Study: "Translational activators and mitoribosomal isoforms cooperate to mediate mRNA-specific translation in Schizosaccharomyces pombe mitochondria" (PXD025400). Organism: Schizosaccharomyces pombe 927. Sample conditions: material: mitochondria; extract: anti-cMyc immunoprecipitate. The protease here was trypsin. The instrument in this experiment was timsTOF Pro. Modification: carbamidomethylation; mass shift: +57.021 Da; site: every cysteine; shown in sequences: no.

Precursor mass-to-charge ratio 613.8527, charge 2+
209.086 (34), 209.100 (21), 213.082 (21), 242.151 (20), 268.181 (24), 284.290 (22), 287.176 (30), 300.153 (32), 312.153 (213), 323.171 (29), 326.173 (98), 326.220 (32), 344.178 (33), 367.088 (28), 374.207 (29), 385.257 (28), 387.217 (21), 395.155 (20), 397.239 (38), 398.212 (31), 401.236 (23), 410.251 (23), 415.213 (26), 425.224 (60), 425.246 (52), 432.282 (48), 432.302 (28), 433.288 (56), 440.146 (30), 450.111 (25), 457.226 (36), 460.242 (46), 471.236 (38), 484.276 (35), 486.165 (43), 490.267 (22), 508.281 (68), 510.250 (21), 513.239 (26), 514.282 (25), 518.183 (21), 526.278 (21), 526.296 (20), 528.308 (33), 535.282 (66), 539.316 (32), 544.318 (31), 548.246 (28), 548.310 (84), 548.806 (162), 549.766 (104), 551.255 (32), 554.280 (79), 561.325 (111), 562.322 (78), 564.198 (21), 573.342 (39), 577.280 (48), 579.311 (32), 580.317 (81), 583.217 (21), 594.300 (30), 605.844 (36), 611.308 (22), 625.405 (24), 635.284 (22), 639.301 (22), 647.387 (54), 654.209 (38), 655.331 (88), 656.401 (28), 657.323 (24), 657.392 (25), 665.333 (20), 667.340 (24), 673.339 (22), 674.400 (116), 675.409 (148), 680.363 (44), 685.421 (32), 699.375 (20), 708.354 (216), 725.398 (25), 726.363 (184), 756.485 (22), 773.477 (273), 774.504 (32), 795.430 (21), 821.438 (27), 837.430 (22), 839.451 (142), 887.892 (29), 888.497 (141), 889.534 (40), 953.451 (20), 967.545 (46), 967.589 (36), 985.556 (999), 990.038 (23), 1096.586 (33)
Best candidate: LQPDVLETALK (99%)
Modifications: none
Chemical formula: C55H95N13O18
Mass error: -0.8 ppm
Cleavages seen: 6 of 10
From protein: Dehydrodolichyl diphosphate synthase complex subunit SPAC4D7.04c (SPAC4D7.04c, O14171)
Order not fixed by the main ion series: L1-Q2, T8-K11
Fragment annotation: 985.556 = y9+; 773.477 = y7+; 312.153 = int. PDV; 548.806 = y10-NH3++; 888.497 = y8+; 674.400 = y6+; 561.325 = y5+; 655.331 = int. PDVLET; 548.310 = y10-H2O++; 554.280 = int. PDVLE; 535.282 = b5-H2O+; 432.282 = y4+; 967.545 = y9-H2O+; 457.226 = int. DVLE; 484.276 = y9-H2O++; 1096.586 = y10-NH3+; 656.401 = y6-H2O+; 657.392 = y6-NH3+; 795.430 = b7+; 242.151 = b2+